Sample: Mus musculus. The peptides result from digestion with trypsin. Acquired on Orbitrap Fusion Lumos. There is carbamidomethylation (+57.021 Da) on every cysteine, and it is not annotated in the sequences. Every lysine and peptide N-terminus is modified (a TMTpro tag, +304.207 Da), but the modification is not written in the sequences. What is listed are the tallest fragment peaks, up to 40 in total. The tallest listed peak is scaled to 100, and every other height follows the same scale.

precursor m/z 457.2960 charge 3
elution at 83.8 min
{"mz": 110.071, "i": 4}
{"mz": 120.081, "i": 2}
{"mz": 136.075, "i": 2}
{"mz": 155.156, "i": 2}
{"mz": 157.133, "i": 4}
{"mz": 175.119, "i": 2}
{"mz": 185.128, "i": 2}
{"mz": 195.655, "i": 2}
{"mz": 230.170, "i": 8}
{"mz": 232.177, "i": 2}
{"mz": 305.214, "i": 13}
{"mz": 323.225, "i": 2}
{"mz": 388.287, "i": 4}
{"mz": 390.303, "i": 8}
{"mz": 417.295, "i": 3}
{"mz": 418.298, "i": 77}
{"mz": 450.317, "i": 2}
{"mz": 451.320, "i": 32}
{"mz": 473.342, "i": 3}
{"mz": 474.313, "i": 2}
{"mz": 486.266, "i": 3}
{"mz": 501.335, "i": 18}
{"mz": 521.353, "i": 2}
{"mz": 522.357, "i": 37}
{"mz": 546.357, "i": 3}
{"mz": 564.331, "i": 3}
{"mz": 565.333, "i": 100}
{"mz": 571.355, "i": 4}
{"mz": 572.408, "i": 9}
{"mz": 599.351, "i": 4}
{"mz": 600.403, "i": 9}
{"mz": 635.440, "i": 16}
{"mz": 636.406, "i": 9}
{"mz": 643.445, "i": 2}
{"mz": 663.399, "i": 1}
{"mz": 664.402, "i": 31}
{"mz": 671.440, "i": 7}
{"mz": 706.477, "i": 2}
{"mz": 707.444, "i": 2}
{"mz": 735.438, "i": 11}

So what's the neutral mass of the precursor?
In daltons, 1368.866, from (m/z − 1.00728) × 3.

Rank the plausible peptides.
LM[Oxidation]VALAK
Confidence in the match: 0.99

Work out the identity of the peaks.
157.133,int AL-CO
185.128,int AL
305.214,tag ion
390.303,a1
418.298,b1
451.320,y1
501.335,b2-CH4SO
522.357,y2
565.333,b2
600.403,b3-CH4SO
635.440,y3
636.406,a3
664.402,b3
671.440,b4-CH4SO
706.477,y4
707.444,a4
735.438,b4

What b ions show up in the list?
b1, b2, b3 and b4.

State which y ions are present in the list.
y1, y2, y3 and y4.